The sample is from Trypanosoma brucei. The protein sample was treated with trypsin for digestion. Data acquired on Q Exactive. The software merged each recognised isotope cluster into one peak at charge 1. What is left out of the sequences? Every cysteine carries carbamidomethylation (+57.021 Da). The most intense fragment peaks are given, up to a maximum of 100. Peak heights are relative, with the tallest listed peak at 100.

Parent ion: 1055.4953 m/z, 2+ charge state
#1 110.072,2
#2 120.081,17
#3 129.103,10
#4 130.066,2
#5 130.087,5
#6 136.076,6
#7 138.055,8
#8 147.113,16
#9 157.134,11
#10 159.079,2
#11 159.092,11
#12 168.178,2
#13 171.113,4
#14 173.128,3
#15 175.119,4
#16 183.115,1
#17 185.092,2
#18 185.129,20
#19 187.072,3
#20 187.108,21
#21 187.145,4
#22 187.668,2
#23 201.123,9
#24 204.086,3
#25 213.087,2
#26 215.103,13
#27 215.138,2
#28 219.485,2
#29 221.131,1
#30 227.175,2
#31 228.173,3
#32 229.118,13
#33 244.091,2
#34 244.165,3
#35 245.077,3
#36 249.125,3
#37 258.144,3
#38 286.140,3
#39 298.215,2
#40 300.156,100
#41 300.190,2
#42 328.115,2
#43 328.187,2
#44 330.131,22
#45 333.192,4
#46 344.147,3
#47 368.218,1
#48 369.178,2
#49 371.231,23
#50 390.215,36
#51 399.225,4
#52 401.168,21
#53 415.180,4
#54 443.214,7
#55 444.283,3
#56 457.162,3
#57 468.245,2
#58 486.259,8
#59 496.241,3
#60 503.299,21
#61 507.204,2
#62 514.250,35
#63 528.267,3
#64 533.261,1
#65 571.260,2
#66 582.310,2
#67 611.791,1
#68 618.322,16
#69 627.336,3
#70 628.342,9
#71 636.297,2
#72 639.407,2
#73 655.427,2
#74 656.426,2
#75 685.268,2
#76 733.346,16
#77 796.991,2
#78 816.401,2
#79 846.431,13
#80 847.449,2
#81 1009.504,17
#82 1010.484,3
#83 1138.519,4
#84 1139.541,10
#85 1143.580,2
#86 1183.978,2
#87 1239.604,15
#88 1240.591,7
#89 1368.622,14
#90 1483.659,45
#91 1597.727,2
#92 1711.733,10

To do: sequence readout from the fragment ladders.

The 2+ precursor at m/z 1055.4953 corresponds to a neutral mass of 2108.976 Da.

y series (read from the C-terminus; start 19.018, water plus a proton):
y1 147.113: +128.095 = K
y2 333.192: +186.079 = W
y3 390.215: +57.023 = G
y4 503.299: +113.084 = L/I
y5 618.322: +115.023 = D
y6 733.346: +115.024 = D
y7 846.431: +113.085 = L/I
y8 1009.504: +163.073 = Y
y10 1239.604: +230.100 = a gap (could be E + T, or M + V, in either order)
y12 1483.659: +244.055 = a gap (could be D + E, in either order)
Last y -> MH+ (whole peptide): 626.32 = a gap, left open

Reading from the N-terminal end, the b series starts at a proton (1.007):
b2 185.129: +184.122 = a gap (could be A + L/I, in either order)
b3 300.156: +115.027 = D
b4 399.225: +99.069 = V
b5 514.250: +115.025 = D
b6 627.336: +113.086 = L/I

That gives {184.122}DVDL{244.055}{230.100}YLDDLGWK; these steps do not settle the rest. L stands for leucine or isoleucine, which have the same mass.

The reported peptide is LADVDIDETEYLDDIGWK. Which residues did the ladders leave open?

184.122 Da is LA, whose residues add up to 184.121.
244.055 Da is DE, whose residues add up to 244.070.
230.100 Da is TE, whose residues add up to 230.090.
Calculated mass 2108.979 Da; observed 2108.976 Da.

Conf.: near certain, 99%
Peak annotations:
y(1)-18	129.103
y(1)-17	130.087
immonium Y	136.076
y(1)	147.113
a(2)	157.134
internal-AD-28	159.079
immonium W	159.092
internal-IG	171.113
b(2)	185.129
internal-AD	187.072
internal-DV-28	187.108
internal-DI-28	201.123
internal-DV	215.103
internal-DI	229.118
internal-DE	245.077
internal-ADV	286.140
b(3)	300.156
internal-VDI	328.187
internal-DVD	330.131
y(2)	333.192
internal-DID	344.147
a(4)	371.231
y(3)	390.215
b(4)	399.225
internal-ADVD	401.168
internal-DVDI	443.214
a(5)	486.259
b(5)-18	496.241
y(4)	503.299
b(5)	514.250
y(10)-17^2	611.791
y(5)	618.322
b(6)	627.336
y(6)	733.346
y(7)	846.431
y(8)	1009.504
y(10)	1239.604
y(11)	1368.622
y(12)	1483.659